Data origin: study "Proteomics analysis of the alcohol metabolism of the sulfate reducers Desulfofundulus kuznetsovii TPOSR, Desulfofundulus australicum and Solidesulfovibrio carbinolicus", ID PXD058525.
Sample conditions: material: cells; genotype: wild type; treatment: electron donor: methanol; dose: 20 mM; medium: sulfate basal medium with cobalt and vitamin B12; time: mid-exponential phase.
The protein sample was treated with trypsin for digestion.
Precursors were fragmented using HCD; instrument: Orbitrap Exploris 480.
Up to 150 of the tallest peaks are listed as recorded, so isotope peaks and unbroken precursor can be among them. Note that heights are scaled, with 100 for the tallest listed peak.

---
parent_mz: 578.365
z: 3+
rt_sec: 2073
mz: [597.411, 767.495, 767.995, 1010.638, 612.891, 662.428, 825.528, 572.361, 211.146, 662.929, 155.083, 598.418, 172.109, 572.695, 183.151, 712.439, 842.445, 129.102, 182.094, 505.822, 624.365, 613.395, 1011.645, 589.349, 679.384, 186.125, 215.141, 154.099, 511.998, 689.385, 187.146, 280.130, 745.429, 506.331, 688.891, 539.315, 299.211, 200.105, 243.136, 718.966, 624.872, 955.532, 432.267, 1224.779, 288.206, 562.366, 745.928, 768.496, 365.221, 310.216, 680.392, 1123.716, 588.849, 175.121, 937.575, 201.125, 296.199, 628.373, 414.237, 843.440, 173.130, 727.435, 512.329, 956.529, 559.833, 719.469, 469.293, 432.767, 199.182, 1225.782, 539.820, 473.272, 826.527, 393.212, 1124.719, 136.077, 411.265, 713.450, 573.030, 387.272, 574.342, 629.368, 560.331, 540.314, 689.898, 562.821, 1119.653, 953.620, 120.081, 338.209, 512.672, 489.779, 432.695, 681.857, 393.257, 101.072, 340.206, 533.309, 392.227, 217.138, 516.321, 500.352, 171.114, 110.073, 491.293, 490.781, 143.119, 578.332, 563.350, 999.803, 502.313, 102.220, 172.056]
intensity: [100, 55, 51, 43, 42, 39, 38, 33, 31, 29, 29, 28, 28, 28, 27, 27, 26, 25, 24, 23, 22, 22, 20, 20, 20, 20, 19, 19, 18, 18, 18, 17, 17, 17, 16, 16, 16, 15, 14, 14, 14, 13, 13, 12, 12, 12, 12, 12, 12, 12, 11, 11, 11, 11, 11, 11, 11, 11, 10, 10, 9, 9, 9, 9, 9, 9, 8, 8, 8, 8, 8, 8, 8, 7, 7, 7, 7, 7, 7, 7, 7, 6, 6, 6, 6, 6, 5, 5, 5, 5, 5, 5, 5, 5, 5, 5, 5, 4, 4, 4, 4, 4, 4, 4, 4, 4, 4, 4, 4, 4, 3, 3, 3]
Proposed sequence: QAPLVTIGKLDPIIVR (0.99)
Chemical formula: C80H141N21O21
Monoisotopic mass: 1732.0611 Da
Share of listed intensity explained: 64%
From protein: HlyD family secretion protein (C3Y92_18950, A0A4P6HPH9)
Labelled peaks:
101.072 a1
143.119 internal IG-28
171.114 internal IG
172.109 a2
173.130 internal VT-28
175.121 y1
182.094 b2-18
183.151 internal PL-28
186.125 internal GK
187.146 internal TI-28
200.105 b2
201.125 internal VT
211.146 internal PL
215.141 internal TI
280.130 b3-17
299.211 y5^2+
310.216 internal PLV
387.272 y3
392.227 b4-18
393.212 b4-17
411.265 internal PLVT
414.237 internal GKLD
491.293 b5-18
500.352 y4
502.313 b10-18^2+
505.822 y9^2+
511.998 y14^3+
512.329 y14^3+ isotope
559.833 b11-18^2+
560.331 b11-18^2+ isotope
562.366 y10^2+
572.361 parent-18^3+
572.695 parent-18^3+ isotope
573.030 parent-18^3+ 2nd isotope
597.411 y5
598.418 y5 isotope
612.891 y11^2+
613.395 y11^2+ isotope
662.428 y12^2+
662.929 y12^2+ isotope
712.439 y6
718.966 y13^2+
719.469 y13^2+ isotope
767.495 y14^2+
767.995 y14^2+ isotope
768.496 y14^2+ 2nd isotope
825.528 y7
826.527 y7 isotope
953.620 y8
1010.638 y9
1011.645 y9 isotope
1119.653 b11-17
1123.716 y10
1124.719 y10 isotope
1224.779 y11
1225.782 y11 isotope